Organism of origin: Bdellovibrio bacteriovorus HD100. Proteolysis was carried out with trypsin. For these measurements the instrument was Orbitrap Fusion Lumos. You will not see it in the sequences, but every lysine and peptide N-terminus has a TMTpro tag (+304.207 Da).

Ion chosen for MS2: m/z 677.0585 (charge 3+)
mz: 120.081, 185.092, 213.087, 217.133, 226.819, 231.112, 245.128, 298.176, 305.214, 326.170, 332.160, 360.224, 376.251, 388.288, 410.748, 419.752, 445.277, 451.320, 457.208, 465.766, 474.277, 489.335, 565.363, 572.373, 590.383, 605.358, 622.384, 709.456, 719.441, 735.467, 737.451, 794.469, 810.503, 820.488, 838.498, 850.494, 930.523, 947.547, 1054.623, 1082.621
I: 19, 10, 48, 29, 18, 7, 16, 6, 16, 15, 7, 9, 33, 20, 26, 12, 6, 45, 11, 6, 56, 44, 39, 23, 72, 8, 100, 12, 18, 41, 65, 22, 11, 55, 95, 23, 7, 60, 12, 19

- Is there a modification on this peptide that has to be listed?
  The answer is no.

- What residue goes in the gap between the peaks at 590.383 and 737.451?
  Between the peaks lies a gap of 147.068, matching phenylalanine (F), for which the residue mass is 147.068.

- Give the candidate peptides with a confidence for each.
  ALTFTPFPDLGNK, probability 99%

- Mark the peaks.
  [(120.081, "immonium F"), (185.092, "PD-CO internal"), (213.087, "PD internal"), (217.133, "PF-CO internal"), (245.128, "PF internal"), (305.214, "whole tag"), (326.170, "PDL internal"), (376.251, "b1"), (451.320, "y1"), (457.208, "PFPD internal"), (465.766, "y6-NH3++"), (474.277, "y6++"), (489.335, "b2"), (565.363, "y2"), (572.373, "b3-H2O"), (590.383, "b3"), (605.358, "y3-NH3"), (622.384, "y3"), (709.456, "a4"), (719.441, "b4-H2O"), (735.467, "y4"), (737.451, "b4"), (810.503, "a5"), (820.488, "b5-H2O"), (838.498, "b5"), (850.494, "y5"), (930.523, "y6-NH3"), (947.547, "y6"), (1054.623, "a7"), (1082.621, "b7")]

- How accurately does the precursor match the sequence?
  The expected m/z is 677.0586, making the error -0.2 ppm.

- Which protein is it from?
  Thioredoxin domain-containing protein (Bd2764, Q6MJL1), residues 2 to 14.

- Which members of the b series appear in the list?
  b1, b2, b3, b4, b5 and b7.

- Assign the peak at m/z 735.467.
  Identity of m/z 735.467: y4 - the last 4 residues (LGNK), charge 1+.